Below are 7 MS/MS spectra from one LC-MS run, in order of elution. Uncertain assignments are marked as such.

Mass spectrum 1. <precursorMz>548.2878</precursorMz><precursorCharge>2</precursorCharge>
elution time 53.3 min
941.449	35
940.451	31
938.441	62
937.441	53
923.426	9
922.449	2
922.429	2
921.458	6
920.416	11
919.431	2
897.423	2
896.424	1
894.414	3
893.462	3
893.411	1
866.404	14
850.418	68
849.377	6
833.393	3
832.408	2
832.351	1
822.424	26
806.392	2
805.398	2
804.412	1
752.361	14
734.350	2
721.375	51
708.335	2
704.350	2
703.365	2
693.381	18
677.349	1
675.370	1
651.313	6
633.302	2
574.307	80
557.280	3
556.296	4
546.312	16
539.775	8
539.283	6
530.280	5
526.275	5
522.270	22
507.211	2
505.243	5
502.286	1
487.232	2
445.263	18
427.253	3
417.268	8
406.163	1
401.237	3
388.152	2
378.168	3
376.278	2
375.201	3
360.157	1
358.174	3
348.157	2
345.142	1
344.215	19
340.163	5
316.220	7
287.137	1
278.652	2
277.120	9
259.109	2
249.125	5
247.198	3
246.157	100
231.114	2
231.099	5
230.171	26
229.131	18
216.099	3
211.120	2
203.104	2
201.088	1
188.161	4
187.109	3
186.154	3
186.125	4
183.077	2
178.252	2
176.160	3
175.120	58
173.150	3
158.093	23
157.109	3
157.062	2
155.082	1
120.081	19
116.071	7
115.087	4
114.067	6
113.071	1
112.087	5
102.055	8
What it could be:
#1 [TMT6plex]-NTEFEAR - firm
Share of listed intensity explained: 68% | Bonds covered: 6 of 6 | Neutral mass: 1094.561 Da
What each peak is:
mz,ion
102.06,imm. E
112.09,imm. R-NH3
120.08,imm. F
157.11,y1-H2O
158.09,y1-NH3
175.12,y1
183.08,internal-EA-H2O
201.09,internal-EA
203.10,internal-TE-CO
229.13,y2-NH3
230.17,whole tag
231.10,internal-TE
246.16,y2
249.13,internal-EF-CO
259.11,internal-EF-H2O
277.12,internal-EF
316.22,a1
344.22,b1
348.16,internal-FEA
358.17,y3-NH3
360.16,internal-TEF-H2O
375.20,y3
378.17,internal-TEF
388.15,internal-EFE-H2O
406.16,internal-EFE
417.27,a2
427.25,b2-H2O
445.26,b2
505.24,y4-NH3
507.21,internal-TEFE
522.27,y4
539.28,precursor-H2O 2+
539.78,precursor-NH3 2+
546.31,a3
556.30,b3-H2O
557.28,b3-NH3
574.31,b3
633.30,y5-H2O
651.31,y5
693.38,a4
703.37,b4-H2O
704.35,b4-NH3
721.38,b4
734.35,y6-H2O
752.36,y6
822.42,a5
832.41,b5-H2O
833.39,b5-NH3
850.42,b5
893.46,a6
921.46,b6

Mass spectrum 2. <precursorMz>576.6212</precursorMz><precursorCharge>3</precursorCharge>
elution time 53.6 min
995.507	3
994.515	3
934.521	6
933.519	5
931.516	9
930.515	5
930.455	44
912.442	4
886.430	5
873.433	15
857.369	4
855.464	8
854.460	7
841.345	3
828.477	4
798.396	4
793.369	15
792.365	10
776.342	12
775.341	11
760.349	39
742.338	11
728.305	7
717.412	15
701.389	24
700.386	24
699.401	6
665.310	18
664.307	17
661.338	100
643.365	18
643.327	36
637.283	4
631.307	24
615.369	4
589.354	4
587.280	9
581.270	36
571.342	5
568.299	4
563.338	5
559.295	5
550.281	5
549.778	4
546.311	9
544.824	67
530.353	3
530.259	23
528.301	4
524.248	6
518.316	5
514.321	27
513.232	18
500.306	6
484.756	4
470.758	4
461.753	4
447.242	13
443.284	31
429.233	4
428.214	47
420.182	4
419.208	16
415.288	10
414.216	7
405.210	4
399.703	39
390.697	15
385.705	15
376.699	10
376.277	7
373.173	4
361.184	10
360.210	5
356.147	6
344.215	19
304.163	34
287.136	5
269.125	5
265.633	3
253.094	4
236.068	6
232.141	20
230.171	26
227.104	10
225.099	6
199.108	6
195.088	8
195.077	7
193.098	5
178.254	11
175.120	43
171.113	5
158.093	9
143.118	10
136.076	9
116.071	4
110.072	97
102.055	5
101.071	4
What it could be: none found
Neutral mass: 1726.842 Da

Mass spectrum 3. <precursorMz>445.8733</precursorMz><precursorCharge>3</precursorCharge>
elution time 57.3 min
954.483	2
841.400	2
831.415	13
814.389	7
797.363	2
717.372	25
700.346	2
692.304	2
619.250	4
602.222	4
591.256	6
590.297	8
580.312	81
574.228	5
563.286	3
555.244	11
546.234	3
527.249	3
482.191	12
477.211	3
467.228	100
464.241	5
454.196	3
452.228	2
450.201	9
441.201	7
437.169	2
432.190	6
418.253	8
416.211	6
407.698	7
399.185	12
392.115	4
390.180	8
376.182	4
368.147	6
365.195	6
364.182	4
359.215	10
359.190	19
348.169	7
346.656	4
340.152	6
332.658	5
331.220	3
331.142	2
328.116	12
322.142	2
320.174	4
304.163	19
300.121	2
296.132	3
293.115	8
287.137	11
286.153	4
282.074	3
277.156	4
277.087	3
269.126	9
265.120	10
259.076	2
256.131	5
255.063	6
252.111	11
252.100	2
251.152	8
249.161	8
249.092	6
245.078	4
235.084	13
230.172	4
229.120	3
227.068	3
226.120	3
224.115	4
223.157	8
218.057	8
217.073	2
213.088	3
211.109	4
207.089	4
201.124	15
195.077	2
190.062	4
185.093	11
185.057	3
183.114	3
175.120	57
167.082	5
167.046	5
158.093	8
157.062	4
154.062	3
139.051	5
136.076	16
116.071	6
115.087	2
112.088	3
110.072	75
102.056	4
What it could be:
#1 M[Oxidation]EDLNHLYER - firm
Share of listed intensity explained: 70% | Bonds covered: 8 of 9 | Neutral mass: 1334.598 Da
What each peak is:
mz,ion
102.06,imm. E
110.07,imm. H
112.09,imm. R-NH3
136.08,imm. Y
158.09,y1-NH3
175.12,y1
201.12,internal-DL-CO
213.09,b2-CH4SO
223.16,internal-HL-CO
224.12,internal-NH-CO
227.07,internal-ED-H2O
229.12,internal-DL
245.08,internal-ED
249.09,a2
249.16,internal-LY-CO
251.15,internal-HL
252.11,internal-NH
259.08,b2-H2O
265.12,internal-YE-CO
277.09,b2
277.16,internal-LY
286.15,y2-H2O
287.14,y2-NH3
293.12,internal-YE
304.16,y2
328.12,b3-CH4SO
359.19,y5 2+
365.20,internal-LNH
392.12,b3
407.70,y6-NH3 2+
416.21,y6 2+
441.20,b4-CH4SO
450.20,y3-NH3
464.24,y7-NH3 2+
467.23,y3
555.24,b5-CH4SO
563.29,y4-NH3
580.31,y4
602.22,b5-NH3
692.30,b6-CH4SO
700.35,y5-NH3
717.37,y5
814.39,y6-NH3
831.42,y6

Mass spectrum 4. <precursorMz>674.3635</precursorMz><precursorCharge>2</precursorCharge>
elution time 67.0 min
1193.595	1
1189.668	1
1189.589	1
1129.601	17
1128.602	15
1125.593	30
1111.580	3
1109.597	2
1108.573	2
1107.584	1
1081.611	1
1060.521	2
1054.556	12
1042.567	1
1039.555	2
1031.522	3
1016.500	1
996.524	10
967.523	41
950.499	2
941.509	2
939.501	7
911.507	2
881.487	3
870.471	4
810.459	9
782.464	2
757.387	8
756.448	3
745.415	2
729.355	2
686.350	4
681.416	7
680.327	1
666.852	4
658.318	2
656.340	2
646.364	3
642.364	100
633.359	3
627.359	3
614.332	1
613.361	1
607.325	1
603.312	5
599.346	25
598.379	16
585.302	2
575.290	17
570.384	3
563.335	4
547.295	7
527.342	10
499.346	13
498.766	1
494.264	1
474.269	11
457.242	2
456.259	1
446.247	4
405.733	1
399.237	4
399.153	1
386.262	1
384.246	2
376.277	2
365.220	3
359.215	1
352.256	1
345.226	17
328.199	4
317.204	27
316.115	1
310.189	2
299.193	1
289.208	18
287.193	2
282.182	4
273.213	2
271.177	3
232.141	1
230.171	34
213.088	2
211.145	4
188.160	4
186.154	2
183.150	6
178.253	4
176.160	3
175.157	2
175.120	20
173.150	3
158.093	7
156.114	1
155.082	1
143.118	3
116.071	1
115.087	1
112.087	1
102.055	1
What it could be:
#1 [TMT6plex]-SPIAM[Oxidation]EEGLR - firm
Share of listed intensity explained: 61% | Bonds covered: 8 of 9 | Neutral mass: 1346.712 Da | Cleavage: one end was not made by the enzyme
What each peak is:
mz,ion
102.06,imm. E
112.09,imm. R-NH3
158.09,y1-NH3
175.12,y1
230.17,whole tag
271.18,y2-NH3
282.18,internal-PIA
289.21,a1
316.12,internal-EEG
317.20,b1
328.20,y3-NH3
345.23,y3
386.26,a2
456.26,y4-H2O
457.24,y4-NH3
474.27,y4
499.35,a3
527.34,b3
570.38,a4
585.30,y5-H2O
598.38,b4
603.31,y5
642.36,precursor-CH4SO 2+
681.42,b5-CH4SO
686.35,y6-CH4SO
745.42,b5
757.39,y7-CH4SO
810.46,b6-CH4SO
870.47,y8-CH4SO
939.50,b7-CH4SO
967.52,y9-CH4SO
996.52,b8-CH4SO
1031.52,y9
1060.52,b8

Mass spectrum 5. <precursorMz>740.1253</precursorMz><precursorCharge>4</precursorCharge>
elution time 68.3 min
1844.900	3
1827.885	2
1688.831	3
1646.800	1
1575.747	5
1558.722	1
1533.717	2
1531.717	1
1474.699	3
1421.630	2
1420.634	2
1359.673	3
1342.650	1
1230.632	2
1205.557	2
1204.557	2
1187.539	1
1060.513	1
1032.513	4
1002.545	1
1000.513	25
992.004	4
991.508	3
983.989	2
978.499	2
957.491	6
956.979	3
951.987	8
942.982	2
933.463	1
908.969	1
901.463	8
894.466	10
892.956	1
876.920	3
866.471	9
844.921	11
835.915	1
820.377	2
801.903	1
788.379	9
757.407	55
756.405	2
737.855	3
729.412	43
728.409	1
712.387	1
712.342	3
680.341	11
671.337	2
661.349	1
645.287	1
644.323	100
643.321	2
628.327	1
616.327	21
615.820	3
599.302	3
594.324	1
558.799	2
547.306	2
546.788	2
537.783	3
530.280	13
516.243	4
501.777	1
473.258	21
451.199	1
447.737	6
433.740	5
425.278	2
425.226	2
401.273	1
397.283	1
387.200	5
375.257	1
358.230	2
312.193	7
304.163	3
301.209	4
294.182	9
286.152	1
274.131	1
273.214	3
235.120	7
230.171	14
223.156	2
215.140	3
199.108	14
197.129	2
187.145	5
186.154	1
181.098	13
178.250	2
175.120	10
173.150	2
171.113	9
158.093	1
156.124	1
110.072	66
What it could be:
#1 [TMT6plex]-AGDGNLHPTILTDENNK[TMT6plex]EEM[Oxidation]ER - firm
Share of listed intensity explained: 86% | Bonds covered: 15 of 21 | Neutral mass: 2956.472 Da | Cleavage: one end was not made by the enzyme
What each peak is:
mz,ion
110.07,imm. H
158.09,y1-NH3
171.11,internal-PT-CO
175.12,y1
181.10,internal-PT-H2O
187.15,internal-TI-CO
197.13,internal-TI-H2O
199.11,internal-PT
215.14,internal-TI
230.17,whole tag
235.12,internal-HP
273.21,a1
286.15,y2-H2O
294.18,internal-PTI-H2O
301.21,b1
304.16,y2
312.19,internal-PTI
358.23,b2
387.20,y3-CH4SO
425.28,internal-PTIL
447.74,b7 2+
451.20,y3
473.26,b3
516.24,y4-CH4SO
530.28,b4
537.78,b9-H2O 2+
546.79,b9 2+
594.32,b10-H2O 2+
616.33,a5
644.32,b5
645.29,y5-CH4SO
680.34,y9-CH4SO 2+
712.34,y9 2+
729.41,a6
757.41,b6
788.38,y11-CH4SO 2+
820.38,y11 2+
844.92,y12-CH4SO 2+
866.47,a7
876.92,y12 2+
894.47,b7
901.46,y13-CH4SO 2+
933.46,y13 2+
951.99,y14-CH4SO 2+
983.99,y14 2+
1000.51,y15-CH4SO 2+
1002.55,y6-CH4SO
1032.51,y15 2+
1230.63,y8-CH4SO
1359.67,y9-CH4SO
1474.70,y10-CH4SO
1575.75,y11-CH4SO
1688.83,y12-CH4SO

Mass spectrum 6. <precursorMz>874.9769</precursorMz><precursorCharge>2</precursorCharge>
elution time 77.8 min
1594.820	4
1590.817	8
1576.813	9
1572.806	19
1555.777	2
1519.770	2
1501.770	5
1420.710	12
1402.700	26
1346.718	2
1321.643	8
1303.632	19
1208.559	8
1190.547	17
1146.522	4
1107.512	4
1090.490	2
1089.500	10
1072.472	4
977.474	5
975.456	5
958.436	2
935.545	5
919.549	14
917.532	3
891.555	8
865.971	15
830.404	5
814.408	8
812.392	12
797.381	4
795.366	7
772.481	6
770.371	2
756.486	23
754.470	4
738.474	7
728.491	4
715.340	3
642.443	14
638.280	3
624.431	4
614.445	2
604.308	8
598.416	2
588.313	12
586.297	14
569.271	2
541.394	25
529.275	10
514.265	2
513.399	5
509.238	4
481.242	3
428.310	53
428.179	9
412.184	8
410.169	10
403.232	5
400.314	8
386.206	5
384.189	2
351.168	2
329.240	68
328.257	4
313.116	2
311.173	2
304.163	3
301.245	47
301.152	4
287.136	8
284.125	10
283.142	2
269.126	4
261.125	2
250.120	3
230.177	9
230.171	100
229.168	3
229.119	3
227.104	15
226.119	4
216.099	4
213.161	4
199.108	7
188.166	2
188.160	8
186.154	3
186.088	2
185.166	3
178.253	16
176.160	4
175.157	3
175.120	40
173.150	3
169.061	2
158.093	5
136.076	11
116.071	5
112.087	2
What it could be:
#1 [TMT6plex]-VVITNYP[Oxidation]EGQVER - tentative
Neutral mass: 1747.939 Da
What each peak is:
mz,ion
112.09,imm. R-NH3
136.08,imm. Y
158.09,y1-NH3
175.12,y1
185.17,internal-VI-CO
186.09,internal-GQ
213.16,internal-VI
216.10,internal-TN
229.12,internal-VE
230.17,whole tag
287.14,y2-NH3
301.25,a1
304.16,y2
329.24,b1
386.21,y3-NH3
400.31,a2
403.23,y3
428.18,internal-P[Oxidation]EGQ
428.31,b2
513.40,a3
514.27,y4-NH3
541.39,b3
588.31,y5
614.45,a4
624.43,b4-H2O
642.44,b4
728.49,a5
738.47,b5-H2O
756.49,b5
812.39,y7-H2O
830.40,y7
865.97,precursor-H2O 2+
891.56,a6
919.55,b6
975.46,y8-H2O
1089.50,y9-H2O
1090.49,y9-NH3
1107.51,y9
1190.55,y10-H2O
1208.56,y10
1303.63,y11-H2O
1321.64,y11
1346.72,b10
1402.70,y12-H2O
1420.71,y12

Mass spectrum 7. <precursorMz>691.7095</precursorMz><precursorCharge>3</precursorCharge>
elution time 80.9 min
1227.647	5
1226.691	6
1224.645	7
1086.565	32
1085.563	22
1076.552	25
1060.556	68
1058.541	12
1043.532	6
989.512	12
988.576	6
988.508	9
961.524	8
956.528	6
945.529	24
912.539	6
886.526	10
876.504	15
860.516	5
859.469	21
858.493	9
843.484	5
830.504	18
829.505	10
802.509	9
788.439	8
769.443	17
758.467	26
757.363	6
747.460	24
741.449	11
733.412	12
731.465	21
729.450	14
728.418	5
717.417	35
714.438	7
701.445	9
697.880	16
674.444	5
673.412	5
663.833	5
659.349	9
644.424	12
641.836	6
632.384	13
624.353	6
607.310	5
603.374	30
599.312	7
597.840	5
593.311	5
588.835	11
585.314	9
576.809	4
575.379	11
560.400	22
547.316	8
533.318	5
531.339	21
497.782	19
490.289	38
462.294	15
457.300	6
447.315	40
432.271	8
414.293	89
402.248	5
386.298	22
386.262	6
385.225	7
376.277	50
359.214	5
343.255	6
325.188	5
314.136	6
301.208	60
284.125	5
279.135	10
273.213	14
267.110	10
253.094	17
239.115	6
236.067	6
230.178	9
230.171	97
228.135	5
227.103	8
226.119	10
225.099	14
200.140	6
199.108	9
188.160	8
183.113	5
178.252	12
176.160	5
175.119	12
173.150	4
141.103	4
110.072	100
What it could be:
#1 [TMT6plex]-TTVLGGAGTPESIQEQVR picked at isotope +1 - good
Share of listed intensity explained: 22% | Bonds covered: 13 of 17 | Neutral mass: 2072.107 Da (M+1 peak)
What each peak is:
mz,ion
175.12,y1
230.17,whole tag
385.23,y3-NH3
402.25,y3
432.27,b2
531.34,b3
644.42,b4
659.35,y5
701.45,b5
758.47,b6
829.51,b7
830.50,b7 isotope
859.47,y7
886.53,b8
988.51,y8
989.51,y8 isotope
1085.56,y9
1086.57,y9 isotope

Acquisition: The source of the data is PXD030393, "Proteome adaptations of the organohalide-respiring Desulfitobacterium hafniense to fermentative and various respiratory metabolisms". Source species: Desulfitobacterium hafniense DCB-2. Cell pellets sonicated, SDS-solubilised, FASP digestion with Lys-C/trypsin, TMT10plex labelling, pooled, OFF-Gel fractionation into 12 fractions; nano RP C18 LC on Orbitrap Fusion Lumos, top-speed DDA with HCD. The sample: strain: DCB-2; material: cells; extract: OFF-Gel peptide fraction; fraction: 02. Enzyme: trypsin. Instrument = Orbitrap Fusion Lumos; fragmentation = HCD.